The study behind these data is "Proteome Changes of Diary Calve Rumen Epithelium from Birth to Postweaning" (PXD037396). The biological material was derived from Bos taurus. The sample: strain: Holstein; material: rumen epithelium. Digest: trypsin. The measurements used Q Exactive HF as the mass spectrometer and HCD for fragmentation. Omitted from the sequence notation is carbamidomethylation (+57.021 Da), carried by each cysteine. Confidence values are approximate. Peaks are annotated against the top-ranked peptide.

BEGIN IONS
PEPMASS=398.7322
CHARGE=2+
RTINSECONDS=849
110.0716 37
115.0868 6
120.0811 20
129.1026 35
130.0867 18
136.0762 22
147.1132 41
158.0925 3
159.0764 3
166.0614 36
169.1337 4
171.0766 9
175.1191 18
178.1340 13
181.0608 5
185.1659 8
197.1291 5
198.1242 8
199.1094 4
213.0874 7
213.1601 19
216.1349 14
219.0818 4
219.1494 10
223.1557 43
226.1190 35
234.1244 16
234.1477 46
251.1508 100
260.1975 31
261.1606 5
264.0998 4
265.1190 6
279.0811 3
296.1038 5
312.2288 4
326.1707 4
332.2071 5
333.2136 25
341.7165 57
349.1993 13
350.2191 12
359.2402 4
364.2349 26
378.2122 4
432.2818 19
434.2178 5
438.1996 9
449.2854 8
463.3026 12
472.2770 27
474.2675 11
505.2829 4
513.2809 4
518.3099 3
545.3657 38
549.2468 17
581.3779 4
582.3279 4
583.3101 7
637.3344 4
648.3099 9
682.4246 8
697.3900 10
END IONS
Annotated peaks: {"147.11": "y1 +K", "260.20": "y2 +L", "472.28": "y4 +DP", "697.39": "y6 +PQ", "349.20": "y6^2", "197.13": "b2 +VP", "129.10": "y1-18", "130.09": "y1-17", "582.33": "y5-18", "583.31": "y5-17", "169.13": "a2"}
Putative peptide: VPQDPLK [98%]
Formula: C36H61N9O11; Theoretical neutral mass: 795.4491 Da; Share of listed intensity explained: 19%; Bond coverage: 5 of 6; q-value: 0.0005